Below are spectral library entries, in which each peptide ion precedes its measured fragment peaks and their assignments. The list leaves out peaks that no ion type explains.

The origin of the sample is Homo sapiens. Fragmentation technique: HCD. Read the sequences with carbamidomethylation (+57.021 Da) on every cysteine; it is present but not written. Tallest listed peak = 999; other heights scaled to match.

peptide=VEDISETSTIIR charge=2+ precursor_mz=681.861
productMz = 158.092, h = 20, ion = y1-NH3+ | productMz = 175.119, h = 121, ion = y1+ | productMz = 199.072, h = 10, ion = internal-SE-H2O | productMz = 201.123, h = 421, ion = a2+ | productMz = 217.083, h = 18, ion = internal-SE | productMz = 229.119, h = 325, ion = b2+ |
productMz = 245.077, h = 70, ion = internal-ED | productMz = 288.203, h = 43, ion = y2+ | productMz = 316.151, h = 28, ion = a3+ | productMz = 340.152, h = 10, ion = internal-EDI-H2O | productMz = 344.145, h = 624, ion = b3+ | productMz = 358.161, h = 20, ion = internal-EDI |
productMz = 401.288, h = 24, ion = y3+ | productMz = 429.235, h = 98, ion = a4+ | productMz = 457.229, h = 33, ion = b4+ | productMz = 502.335, h = 48, ion = y4+ | productMz = 589.368, h = 124, ion = y5+ | productMz = 673.306, h = 10, ion = b6+ |
productMz = 690.415, h = 284, ion = y6+ | productMz = 819.457, h = 250, ion = y7+ | productMz = 888.478, h = 69, ion = y8-H2O+ | productMz = 889.471, h = 33, ion = y8-NH3+ | productMz = 906.489, h = 999, ion = y8+ | productMz = 1019.571, h = 159, ion = y9+ |
productMz = 1116.595, h = 32, ion = y10-H2O+ | productMz = 1134.601, h = 433, ion = y10+ | productMz = 1263.639, h = 50, ion = y11+
Match probability: 0.99

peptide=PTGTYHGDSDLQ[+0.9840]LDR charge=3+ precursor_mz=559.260
productMz = 110.072, h = 598, ion = imm(H) | productMz = 136.075, h = 284, ion = imm(Y) | productMz = 159.076, h = 84, ion = internal-TG | productMz = 171.113, h = 999, ion = a2+ | productMz = 175.119, h = 913, ion = y1+ | productMz = 199.108, h = 770, ion = b2+ |
productMz = 228.134, h = 241, ion = a3+ | productMz = 238.117, h = 69, ion = b3-H2O+ | productMz = 243.134, h = 252, ion = internal-LQ[+0.9840] | productMz = 329.151, h = 70, ion = b6++ | productMz = 357.176, h = 115, ion = b4+ | productMz = 403.231, h = 552, ion = y3+ |
productMz = 415.177, h = 100, ion = b8++ | productMz = 502.231, h = 81, ion = b5-H2O+ | productMz = 516.209, h = 255, ion = b10++ | productMz = 532.272, h = 527, ion = y4+ | productMz = 553.256, h = 77, ion = prec-H2O+++ | productMz = 578.769, h = 116, ion = y10++ |
productMz = 645.359, h = 787, ion = y5+ | productMz = 739.326, h = 462, ion = y13++ | productMz = 739.831, h = 546, ion = y13++ iso1 | productMz = 760.396, h = 215, ion = y6+ | productMz = 789.855, h = 488, ion = y14++ | productMz = 790.353, h = 699, ion = y14++ iso1 |
productMz = 847.421, h = 368, ion = y7+ | productMz = 962.447, h = 105, ion = y8+ | productMz = 1019.468, h = 826, ion = y9+
Match probability: 0.90